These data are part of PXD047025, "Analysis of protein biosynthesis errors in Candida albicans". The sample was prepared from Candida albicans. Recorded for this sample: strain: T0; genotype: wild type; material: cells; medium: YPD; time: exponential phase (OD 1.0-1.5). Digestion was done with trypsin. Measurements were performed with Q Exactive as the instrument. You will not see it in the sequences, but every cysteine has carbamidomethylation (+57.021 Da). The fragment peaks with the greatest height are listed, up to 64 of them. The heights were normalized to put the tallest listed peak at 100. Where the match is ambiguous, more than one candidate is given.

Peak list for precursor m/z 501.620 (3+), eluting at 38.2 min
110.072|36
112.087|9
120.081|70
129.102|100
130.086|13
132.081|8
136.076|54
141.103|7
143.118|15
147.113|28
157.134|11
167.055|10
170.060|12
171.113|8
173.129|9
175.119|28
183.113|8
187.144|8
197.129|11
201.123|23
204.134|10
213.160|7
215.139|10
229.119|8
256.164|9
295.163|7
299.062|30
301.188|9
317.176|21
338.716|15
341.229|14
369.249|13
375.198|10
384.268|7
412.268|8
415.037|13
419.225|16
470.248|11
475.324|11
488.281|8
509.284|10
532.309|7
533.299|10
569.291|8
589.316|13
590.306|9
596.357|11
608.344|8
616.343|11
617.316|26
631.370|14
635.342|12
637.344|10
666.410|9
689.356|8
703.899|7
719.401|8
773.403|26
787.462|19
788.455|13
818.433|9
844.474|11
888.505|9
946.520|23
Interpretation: ARQNFVGVVISQGK, high
PTMs: none | Monoisotopic mass: 1501.8365 Da | Bond coverage: 8 of 13 | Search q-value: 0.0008 | Source protein: Mitochondrial 37S ribosomal protein MRPS17 (CAALFM_C400660WA, Q59SJ6) | Protein positions: 2-15 | Protein's organism: Candida albicans | Observed mass: 1501.838 Da
Fragment matches:
129.102: y(1)-H2O+
120.081: F immonium
147.113: y(1)+
773.403: b(7)+
617.316: b(5)+
787.462: y(8)+
419.225: y(4)+
130.086: y(1)-NH3+
589.316: a(5)+
369.249: int(GVVI)
470.248: b(4)+
204.134: y(2)+
112.087: R-NH3 immonium
256.164: int(VGV)
532.309: y(5)+